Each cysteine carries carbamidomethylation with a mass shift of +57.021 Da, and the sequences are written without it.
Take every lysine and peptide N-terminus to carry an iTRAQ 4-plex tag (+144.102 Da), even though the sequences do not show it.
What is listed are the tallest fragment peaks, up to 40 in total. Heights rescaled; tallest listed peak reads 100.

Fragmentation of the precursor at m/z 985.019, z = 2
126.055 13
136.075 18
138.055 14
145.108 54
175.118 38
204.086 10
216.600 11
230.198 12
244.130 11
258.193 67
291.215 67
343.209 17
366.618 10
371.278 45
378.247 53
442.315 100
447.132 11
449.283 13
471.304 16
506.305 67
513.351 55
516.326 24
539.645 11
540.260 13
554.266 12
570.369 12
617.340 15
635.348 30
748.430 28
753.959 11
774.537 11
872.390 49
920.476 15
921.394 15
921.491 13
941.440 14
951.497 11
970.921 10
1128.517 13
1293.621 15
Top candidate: LIAAYCNVGDIEGASK
Match probability: 0.99
Next best: none found
Mods: only the fixed ones; Molecular formula: C80[13C]6H141N21[15N]2O27S; Calculated monoisotopic mass: 1968.0230 Da; Share of listed intensity explained: 64%; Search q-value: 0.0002; Taxon: Mus musculus; Precursor neutral mass: 1968.023 Da; Order not shown by the fragments: C6-V8, G9-D10
Fragment ions: 136.075: Y immonium, 145.108: tag ion, 230.198: a1, 258.193: b1, 291.215: y1, 371.278: b2, 378.247: y2, 442.315: b3, 449.283: y3, 506.305: y4, 513.351: b4, 617.340: y5-H2O, 635.348: y5, 748.430: y6, 920.476: y8, 1293.621: y11

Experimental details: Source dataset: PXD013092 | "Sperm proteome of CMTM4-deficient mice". The sample analysed here came from Mus musculus. Sample conditions: material: sperm; itraq mix: Cmtm4 knockout and wild type. The digesting enzyme was trypsin. Spectra were acquired on Q Exactive.